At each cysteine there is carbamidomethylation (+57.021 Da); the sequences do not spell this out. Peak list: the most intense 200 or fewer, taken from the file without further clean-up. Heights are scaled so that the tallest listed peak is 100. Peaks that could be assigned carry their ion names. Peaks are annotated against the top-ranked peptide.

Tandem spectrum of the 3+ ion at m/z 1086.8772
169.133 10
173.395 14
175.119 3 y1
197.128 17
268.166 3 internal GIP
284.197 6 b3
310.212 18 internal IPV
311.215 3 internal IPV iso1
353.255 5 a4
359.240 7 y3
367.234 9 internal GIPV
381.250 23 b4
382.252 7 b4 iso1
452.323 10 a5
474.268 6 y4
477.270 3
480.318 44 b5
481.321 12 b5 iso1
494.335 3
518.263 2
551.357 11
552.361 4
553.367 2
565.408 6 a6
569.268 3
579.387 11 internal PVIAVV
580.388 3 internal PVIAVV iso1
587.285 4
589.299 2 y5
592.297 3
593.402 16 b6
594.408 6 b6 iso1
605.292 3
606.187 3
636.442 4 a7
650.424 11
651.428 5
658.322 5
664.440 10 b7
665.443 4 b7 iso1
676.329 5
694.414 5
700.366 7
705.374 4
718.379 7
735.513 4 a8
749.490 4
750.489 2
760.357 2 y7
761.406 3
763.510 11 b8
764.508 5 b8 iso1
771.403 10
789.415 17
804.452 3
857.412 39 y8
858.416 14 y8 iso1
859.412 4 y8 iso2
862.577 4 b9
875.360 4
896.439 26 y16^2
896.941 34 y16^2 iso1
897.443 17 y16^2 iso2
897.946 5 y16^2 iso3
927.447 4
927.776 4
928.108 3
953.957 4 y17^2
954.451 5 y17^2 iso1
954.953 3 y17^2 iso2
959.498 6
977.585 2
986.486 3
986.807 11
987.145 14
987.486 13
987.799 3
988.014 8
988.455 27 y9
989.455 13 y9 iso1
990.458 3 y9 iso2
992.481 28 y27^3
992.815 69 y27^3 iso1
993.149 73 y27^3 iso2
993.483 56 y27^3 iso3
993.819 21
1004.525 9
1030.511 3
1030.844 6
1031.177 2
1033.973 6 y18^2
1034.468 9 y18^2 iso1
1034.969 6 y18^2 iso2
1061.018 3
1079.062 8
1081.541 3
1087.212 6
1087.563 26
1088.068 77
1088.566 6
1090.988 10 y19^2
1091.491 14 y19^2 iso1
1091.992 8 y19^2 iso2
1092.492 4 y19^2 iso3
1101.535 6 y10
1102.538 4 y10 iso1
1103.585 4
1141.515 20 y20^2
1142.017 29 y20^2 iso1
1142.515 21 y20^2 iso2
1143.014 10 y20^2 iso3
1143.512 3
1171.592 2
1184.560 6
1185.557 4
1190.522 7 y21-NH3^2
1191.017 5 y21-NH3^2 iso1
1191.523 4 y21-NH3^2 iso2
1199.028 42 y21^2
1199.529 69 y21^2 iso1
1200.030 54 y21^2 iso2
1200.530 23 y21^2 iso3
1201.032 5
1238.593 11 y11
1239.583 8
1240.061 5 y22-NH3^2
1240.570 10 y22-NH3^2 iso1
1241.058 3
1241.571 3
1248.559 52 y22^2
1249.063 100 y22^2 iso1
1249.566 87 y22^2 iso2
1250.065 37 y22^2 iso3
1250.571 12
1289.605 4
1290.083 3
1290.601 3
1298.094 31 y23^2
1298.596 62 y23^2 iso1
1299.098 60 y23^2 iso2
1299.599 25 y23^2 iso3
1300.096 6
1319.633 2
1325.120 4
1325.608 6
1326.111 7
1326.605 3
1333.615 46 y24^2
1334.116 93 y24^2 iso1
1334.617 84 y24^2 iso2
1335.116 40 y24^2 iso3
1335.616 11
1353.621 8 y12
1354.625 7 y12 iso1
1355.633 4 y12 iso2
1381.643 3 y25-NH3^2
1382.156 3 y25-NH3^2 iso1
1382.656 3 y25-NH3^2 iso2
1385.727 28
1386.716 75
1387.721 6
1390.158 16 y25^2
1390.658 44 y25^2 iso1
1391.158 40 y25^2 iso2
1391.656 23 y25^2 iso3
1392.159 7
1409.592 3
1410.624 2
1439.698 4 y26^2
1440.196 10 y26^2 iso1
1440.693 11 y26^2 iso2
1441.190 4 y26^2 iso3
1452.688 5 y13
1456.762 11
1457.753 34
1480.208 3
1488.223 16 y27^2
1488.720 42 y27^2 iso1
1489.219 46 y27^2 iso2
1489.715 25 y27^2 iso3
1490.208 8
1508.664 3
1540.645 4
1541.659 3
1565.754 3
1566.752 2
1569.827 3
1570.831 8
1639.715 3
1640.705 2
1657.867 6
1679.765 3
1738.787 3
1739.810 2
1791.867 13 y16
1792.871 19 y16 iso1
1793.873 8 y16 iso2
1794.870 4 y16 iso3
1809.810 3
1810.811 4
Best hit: LGIPVIAVVDTNCDPELVDHIMPGNDDAIR - confident
PTMs: only the fixed ones | Elemental formula: C140H228N38O47S2 | Theoretical neutral mass: 3257.6060 Da | Mass error: +1.1 ppm | Precursor neutral mass: 3257.610 Da

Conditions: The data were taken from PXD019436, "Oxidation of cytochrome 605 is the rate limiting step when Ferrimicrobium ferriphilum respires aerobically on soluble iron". The sample is from Ferrimicrobium acidiphilum DSM 19497. Enzyme: trypsin. Mass spectrometer: Orbitrap Fusion. Fragmentation method: HCD.